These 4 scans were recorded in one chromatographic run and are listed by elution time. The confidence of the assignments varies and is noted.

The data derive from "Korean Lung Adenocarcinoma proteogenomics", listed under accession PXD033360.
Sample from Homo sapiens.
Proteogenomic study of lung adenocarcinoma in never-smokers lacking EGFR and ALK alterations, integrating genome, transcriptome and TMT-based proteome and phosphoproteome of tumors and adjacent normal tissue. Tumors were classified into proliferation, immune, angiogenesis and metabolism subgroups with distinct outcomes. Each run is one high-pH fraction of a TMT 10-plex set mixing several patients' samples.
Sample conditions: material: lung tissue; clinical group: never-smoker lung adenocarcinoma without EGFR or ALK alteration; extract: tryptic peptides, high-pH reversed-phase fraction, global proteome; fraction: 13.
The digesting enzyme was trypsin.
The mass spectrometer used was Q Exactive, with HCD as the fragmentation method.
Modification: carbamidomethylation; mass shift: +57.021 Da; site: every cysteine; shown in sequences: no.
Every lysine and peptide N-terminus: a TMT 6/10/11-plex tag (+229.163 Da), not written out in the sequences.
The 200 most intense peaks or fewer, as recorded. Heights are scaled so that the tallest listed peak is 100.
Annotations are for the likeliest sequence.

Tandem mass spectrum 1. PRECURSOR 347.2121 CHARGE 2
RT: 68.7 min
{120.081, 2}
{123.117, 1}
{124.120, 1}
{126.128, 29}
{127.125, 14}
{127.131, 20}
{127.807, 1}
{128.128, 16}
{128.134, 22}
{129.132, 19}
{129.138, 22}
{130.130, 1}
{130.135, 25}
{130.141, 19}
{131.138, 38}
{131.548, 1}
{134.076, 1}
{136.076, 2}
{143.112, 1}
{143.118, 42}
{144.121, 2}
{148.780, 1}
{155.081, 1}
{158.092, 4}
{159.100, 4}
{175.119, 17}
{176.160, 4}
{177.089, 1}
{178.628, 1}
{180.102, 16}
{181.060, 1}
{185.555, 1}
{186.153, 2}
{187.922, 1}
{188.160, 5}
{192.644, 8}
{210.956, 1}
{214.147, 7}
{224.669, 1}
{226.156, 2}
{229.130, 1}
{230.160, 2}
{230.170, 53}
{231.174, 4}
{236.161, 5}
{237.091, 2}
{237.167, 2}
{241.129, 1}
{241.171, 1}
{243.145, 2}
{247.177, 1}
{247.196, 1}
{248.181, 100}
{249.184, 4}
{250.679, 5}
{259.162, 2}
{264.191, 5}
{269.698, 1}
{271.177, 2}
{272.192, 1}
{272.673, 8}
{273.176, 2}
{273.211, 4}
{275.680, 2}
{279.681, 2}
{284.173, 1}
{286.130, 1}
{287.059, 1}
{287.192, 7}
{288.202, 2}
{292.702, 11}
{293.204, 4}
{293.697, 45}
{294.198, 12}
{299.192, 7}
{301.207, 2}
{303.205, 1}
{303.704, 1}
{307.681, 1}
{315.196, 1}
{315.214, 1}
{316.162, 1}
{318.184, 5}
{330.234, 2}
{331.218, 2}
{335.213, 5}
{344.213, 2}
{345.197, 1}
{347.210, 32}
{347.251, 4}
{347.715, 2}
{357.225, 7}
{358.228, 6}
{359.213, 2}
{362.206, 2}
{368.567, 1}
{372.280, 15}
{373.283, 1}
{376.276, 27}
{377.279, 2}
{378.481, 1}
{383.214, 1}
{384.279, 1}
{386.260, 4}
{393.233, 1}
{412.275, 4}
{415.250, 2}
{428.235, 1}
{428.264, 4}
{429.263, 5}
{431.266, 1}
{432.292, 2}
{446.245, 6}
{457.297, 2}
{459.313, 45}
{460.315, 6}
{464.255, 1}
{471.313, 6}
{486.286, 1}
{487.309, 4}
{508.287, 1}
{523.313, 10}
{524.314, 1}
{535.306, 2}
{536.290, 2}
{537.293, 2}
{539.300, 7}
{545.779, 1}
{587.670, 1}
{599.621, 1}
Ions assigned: none
Rank 1: unknown

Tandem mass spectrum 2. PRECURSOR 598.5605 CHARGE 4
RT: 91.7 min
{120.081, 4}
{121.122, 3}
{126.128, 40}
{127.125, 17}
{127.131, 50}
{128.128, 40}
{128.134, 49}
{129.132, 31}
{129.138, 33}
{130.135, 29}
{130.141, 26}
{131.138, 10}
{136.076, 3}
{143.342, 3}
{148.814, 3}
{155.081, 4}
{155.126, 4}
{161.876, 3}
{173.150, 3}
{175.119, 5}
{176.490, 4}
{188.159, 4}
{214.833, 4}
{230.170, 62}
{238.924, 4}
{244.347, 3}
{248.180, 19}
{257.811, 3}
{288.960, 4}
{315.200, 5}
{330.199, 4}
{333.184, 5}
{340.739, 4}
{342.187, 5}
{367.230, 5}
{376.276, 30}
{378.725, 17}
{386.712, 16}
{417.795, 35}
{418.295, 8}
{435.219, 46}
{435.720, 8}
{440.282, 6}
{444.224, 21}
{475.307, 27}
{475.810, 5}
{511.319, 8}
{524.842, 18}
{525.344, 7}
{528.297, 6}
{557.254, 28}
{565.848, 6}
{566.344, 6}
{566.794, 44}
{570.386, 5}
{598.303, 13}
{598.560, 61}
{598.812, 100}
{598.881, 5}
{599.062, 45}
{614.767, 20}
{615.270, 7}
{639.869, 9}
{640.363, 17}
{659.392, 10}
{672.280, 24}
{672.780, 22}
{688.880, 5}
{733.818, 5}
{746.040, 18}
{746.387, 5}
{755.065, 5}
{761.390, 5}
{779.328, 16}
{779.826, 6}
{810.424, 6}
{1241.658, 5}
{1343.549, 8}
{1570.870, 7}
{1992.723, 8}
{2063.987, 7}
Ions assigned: none
Rank 1: no reliable match

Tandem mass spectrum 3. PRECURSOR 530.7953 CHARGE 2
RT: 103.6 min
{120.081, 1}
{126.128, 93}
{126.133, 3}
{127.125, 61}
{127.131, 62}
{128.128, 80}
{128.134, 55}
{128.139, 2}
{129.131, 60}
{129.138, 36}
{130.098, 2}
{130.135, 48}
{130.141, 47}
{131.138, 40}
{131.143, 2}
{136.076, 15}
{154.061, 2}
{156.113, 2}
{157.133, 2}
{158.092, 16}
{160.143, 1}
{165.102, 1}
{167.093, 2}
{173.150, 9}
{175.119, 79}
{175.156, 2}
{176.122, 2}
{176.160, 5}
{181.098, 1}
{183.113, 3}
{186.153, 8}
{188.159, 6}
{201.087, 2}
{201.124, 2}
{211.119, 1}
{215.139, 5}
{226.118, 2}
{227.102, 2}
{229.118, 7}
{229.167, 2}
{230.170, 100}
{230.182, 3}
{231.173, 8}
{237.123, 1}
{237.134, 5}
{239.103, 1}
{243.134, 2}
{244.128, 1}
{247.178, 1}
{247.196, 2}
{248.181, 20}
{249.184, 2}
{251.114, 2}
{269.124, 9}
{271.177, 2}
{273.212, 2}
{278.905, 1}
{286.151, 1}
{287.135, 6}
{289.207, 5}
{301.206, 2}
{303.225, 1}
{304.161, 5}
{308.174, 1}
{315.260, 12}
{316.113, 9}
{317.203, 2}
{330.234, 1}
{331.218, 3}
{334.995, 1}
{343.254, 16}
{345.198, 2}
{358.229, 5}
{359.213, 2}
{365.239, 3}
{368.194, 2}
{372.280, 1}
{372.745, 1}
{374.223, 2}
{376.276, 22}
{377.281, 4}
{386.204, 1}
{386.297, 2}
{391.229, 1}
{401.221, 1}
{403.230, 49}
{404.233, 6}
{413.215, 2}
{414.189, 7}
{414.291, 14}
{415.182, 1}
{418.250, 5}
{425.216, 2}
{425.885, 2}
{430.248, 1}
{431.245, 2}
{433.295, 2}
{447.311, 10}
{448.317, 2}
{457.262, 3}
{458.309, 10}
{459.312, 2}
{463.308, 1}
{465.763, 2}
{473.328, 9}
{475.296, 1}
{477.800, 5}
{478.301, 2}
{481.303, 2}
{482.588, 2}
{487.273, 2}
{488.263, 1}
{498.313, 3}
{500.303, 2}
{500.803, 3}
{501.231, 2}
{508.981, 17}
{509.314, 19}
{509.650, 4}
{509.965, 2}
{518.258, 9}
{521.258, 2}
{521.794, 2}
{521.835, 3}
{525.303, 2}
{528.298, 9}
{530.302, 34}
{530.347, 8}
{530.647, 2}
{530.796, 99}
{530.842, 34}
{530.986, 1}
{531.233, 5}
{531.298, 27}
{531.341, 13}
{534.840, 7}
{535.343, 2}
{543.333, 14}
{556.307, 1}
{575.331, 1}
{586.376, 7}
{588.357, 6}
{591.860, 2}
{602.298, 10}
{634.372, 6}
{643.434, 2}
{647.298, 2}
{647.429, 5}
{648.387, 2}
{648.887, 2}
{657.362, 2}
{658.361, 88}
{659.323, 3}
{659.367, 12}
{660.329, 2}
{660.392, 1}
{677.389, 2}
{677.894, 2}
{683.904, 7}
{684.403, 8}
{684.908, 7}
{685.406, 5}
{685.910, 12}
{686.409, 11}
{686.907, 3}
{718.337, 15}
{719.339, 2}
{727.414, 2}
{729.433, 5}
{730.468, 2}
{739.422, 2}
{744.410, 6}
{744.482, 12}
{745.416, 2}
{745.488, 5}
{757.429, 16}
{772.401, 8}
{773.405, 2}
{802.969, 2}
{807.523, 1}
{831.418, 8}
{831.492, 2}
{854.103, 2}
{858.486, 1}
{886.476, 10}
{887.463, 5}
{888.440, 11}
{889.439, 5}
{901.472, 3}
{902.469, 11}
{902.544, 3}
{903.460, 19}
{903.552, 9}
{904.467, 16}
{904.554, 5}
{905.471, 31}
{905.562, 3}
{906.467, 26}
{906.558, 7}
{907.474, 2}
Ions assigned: none
Rank 1: no reliable match

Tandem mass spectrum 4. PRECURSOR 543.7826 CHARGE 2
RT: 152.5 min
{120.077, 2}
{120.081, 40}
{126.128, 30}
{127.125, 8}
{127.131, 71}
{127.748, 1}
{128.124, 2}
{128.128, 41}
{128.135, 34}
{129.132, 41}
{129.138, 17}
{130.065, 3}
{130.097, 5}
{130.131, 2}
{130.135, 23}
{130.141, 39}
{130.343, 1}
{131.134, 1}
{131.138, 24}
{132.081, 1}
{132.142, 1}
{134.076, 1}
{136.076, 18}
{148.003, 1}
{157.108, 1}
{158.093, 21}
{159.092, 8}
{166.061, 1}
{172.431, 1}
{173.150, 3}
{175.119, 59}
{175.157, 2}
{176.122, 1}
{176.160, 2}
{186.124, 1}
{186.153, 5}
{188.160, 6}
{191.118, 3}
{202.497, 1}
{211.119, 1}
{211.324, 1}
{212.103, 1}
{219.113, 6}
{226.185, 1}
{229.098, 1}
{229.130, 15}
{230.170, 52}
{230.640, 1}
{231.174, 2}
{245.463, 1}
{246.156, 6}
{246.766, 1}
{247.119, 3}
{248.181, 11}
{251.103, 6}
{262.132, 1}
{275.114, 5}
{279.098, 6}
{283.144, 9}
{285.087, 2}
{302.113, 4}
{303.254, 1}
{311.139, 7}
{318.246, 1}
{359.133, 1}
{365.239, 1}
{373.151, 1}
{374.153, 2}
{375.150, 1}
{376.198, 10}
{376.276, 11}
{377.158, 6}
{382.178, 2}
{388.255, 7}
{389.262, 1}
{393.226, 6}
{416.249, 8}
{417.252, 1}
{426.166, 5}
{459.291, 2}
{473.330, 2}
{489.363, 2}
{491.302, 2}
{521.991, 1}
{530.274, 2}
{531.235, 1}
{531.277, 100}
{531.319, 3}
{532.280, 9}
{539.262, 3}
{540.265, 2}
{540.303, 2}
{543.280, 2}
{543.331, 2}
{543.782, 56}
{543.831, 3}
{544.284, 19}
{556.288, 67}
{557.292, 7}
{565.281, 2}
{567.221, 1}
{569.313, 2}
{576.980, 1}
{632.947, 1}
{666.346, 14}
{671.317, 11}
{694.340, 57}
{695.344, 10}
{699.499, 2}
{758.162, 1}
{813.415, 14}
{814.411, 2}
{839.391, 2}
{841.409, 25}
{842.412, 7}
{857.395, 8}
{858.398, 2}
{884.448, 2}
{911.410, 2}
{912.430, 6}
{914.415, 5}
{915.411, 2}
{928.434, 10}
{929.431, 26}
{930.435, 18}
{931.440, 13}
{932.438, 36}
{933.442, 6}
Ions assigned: none
Rank 1: no reliable match